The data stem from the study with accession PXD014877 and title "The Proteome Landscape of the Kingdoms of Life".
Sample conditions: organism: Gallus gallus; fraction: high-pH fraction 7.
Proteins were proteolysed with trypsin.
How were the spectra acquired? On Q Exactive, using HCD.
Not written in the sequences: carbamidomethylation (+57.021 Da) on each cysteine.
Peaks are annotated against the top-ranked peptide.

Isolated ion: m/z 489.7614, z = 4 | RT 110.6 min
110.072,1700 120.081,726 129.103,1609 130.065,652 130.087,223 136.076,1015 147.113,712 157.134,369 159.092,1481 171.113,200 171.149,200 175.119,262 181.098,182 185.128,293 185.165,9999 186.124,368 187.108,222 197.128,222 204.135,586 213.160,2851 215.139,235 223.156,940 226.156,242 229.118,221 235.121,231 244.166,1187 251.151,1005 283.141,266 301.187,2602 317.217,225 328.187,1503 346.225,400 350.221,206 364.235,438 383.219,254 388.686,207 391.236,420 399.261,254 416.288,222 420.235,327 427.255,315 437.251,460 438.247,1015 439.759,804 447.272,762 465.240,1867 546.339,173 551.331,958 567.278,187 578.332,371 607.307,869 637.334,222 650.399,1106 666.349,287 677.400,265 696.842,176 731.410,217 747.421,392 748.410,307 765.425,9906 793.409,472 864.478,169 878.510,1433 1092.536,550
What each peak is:
y1+ +K	147.113
y2+ +P	244.166
y3+ +F	391.236
y5+ +SE	607.307
y9+	1092.536
y12++ +DGK	696.842
b2+ +HI	251.151
b3+ +I	364.235
y1-H2O+	129.103
y1-NH3+	130.087
y2-H2O+	226.156
y6-NH3++	388.686
b3-H2O+	346.225
b4-H2O+	447.272
b5-H2O+	546.339
a2+	223.156
immonium H	110.072
immonium F	120.081
immonium W	159.092
Sequence: HIITVDGKPTTWSEFPK
Confidence: 99%
PTMs: none; Cleavages seen: 8 of 16; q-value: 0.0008; Protein's organism: Gallus gallus; Precursor neutral mass: 1955.016 Da; Order not shown by the fragments: H1-I2, T4-V5, D6-K8, P9-W12, S13-E14
Probably co-isolated: VIDVLHPGK [z=2] - y2+ 204.135, b2+ 213.160, y3+ 301.187, b3+ 328.187, b4+ 427.255, y4+ 438.247, y5+ 551.331, y6+ 650.399, b6+ 677.400, y7+ 765.425, y8+ 878.510